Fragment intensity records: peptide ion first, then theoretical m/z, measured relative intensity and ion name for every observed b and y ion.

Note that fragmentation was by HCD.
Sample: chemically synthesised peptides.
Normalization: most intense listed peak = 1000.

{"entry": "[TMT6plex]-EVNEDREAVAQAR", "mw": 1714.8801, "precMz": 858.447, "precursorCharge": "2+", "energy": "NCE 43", "mz": [1541.776,1470.739,1342.680,1144.571,1101.537,972.495,900.501,816.394,771.391,744.400,735.873,701.367,679.345,671.844,636.325,629.810,615.357,586.791,572.789,572.324,551.272,544.320,508.268,486.751,458.281,450.754,445.252,374.215,359.213,246.156,175.119], "RelativeIntensity": [60,30,40,40,30,40,140,530,110,460,180,250,250,110,80,60,390,100,90,290,70,140,130,60,300,350,160,90,950,170,1000], "ann": ["b12","b11","b10","y10","b7","b6","y8","b5","b12++","y7","b11++","b4","y12++","b10++","b9++","y11++","y6","b8++","y10++","b3","b7++","y5","y9++","b6++","b2","y8++","y4","y3","b1","y2","y1"]}

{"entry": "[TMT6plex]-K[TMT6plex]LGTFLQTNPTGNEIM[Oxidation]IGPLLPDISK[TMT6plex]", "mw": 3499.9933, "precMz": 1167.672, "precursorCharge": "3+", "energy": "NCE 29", "mz": [1461.883,1428.833,1347.840,1300.730,1281.798,1246.792,1195.661,1168.714,1167.151,1118.734,1111.692,1110.609,1037.091,1020.566,980.549,916.028,901.556,788.472,731.445,576.392,463.308,376.276], "RelativeIntensity": [121,61,30,30,61,30,61,242,1000,30,151,91,121,30,151,30,61,364,91,61,61,61], "ann": ["b9","y11","b8","b20++","y10","b7","b18++","y9","b17++","b6","y8","b16++","b15++","y17++","b14++","b13++","y6","y5","b9++","y3","y2","y1"]}

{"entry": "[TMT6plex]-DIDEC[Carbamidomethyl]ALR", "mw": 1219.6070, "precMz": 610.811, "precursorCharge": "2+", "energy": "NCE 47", "mz": [933.419,876.424,862.381,763.340,702.351,648.313,573.308,519.271,458.281,359.240,345.197,288.203,175.119], "RelativeIntensity": [30,140,150,50,400,400,900,210,260,90,680,90,1000], "ann": ["b6","y7","b5","y6","b4","y5","b3","y4","b2","y3","b1","y2","y1"]}

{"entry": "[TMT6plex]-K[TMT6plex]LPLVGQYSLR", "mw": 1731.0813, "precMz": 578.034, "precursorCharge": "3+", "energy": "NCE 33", "mz": [1145.668,1032.584,1009.717,935.531,910.649,822.447,779.492,723.378,722.950,700.512,679.434,666.357,597.902,587.428,538.298,533.873,516.795,505.362,455.828,399.286,375.235,350.760,294.218,288.203,175.119], "RelativeIntensity": [90,620,20,110,30,300,110,330,370,100,270,50,520,150,80,160,70,510,830,140,40,1000,430,40,500], "ann": ["y10","y9","b5","y8","b4","y7","b10++","y6","b9++","b2","b8++","y5","b7++","b1","y4","b6++","y9++","b5++","b4++","b3++","y3","b2++","b1++","y2","y1"]}

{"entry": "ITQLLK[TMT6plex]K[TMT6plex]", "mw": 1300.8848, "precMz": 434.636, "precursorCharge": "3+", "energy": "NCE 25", "mz": [594.908,544.384,480.355,456.282,423.812,376.276,367.270,343.198,215.139], "RelativeIntensity": [490,1000,850,40,600,250,330,70,130], "ann": ["y6++","y5++","y4++","b4","y3++","y1","y2++","b3","b2"]}

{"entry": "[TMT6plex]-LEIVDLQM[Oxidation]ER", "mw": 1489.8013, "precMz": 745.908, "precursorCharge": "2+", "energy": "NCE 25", "mz": [1148.562,1040.619,1019.519,912.560,906.435,799.476,692.340,684.449,585.381,472.297,343.254,175.119], "RelativeIntensity": [103,52,72,93,62,1000,990,175,113,227,237,278], "ann": ["y9","b7","y8","b6","y7","b5","y5","b4","b3","b2","b1","y1"]}

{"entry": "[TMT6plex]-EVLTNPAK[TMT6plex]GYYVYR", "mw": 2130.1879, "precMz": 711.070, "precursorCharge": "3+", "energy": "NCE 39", "mz": [1345.747,1177.657,954.546,897.514,886.998,883.509,847.980,837.464,820.399,786.456,780.922,766.448,763.377,730.398,684.916,673.377,672.413,656.405,624.851,600.314,589.332,571.365,458.281,437.251,359.213,338.182,175.119], "RelativeIntensity": [90,60,90,40,80,40,170,90,270,500,130,220,70,120,180,410,350,170,30,80,40,550,780,90,1000,150,900], "ann": ["y9","y7","b7","b12++","y13++","b6","b11++","y12++","y6","b5","y11++","b10++","y5","y10++","b9++","y9++","b4","b8++","y8++","y4","y7++","b3","b2","y3","b1","y2","y1"]}

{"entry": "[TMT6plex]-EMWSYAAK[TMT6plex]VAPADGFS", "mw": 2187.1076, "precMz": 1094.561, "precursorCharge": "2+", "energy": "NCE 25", "mz": [1595.866,1524.828,1425.760,1262.694,1191.657,1120.620,1068.502,1042.040,997.465,968.506,939.995,926.428,882.481,798.436,762.918,713.382,676.333,664.294,593.257,490.253,359.213], "RelativeIntensity": [80,40,70,50,30,50,70,310,60,80,1000,50,140,700,280,90,120,200,500,130,130], "ann": ["b10","b9","y12","y11","y10","y9","b7","b15++","b6","b14++","b13++","b5","b12++","b10++","b9++","y12++","b3","y7","y6","b2","b1"]}

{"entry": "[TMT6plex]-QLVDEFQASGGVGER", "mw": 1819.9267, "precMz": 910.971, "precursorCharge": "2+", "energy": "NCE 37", "mz": [1646.822,1463.713,1460.758,1361.690,1350.628,1304.668,1251.560,1247.647,1160.615,1136.533,1089.578,1007.490,961.519,860.422,814.451,732.363,685.408,661.326,626.284,574.294,570.381,517.273,471.313,460.251,361.183,358.229,304.162,175.119], "RelativeIntensity": [70,260,20,60,260,30,290,30,80,590,170,290,190,120,400,160,600,130,10,110,290,60,600,40,90,1000,30,430], "ann": ["b14","y14","b12","b11","y13","b10","y12","b9","b8","y11","b7","y10","b6","y9","b5","y8","b4","y7","y12++","y6","b3","y5","b2","y4","y3","b1","y2","y1"]}

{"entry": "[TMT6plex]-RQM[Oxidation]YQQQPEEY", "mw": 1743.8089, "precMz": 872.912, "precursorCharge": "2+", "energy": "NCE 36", "mz": [1208.604,1080.546,952.487,824.429,782.375,717.854,665.278,661.365,653.332,604.806,540.777,537.219,514.330,476.747,440.166,386.271,311.124,182.081], "RelativeIntensity": [367,300,200,83,167,300,50,67,50,700,383,1000,117,150,67,267,117,417], "ann": ["b7","b6","b5","b4","b10++","b9++","y5","b3","b8++","b7++","b6++","y4","b2","b5++","y3","b1","y2","y1"]}

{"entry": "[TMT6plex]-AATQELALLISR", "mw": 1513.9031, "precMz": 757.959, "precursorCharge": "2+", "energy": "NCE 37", "mz": [1340.799,1253.767,1214.710,1143.673,1140.683,1042.625,1027.599,914.514,843.477,785.524,730.393,672.440,601.351,488.319,473.292,375.235,372.244,301.207,262.151,175.119], "RelativeIntensity": [120,60,520,370,250,220,570,990,390,440,1000,220,230,200,340,190,670,990,270,920], "ann": ["b11","b10","y11","y10","b9","y9","b8","b7","b6","y7","b5","y6","b4","y4","b3","y3","b2","b1","y2","y1"]}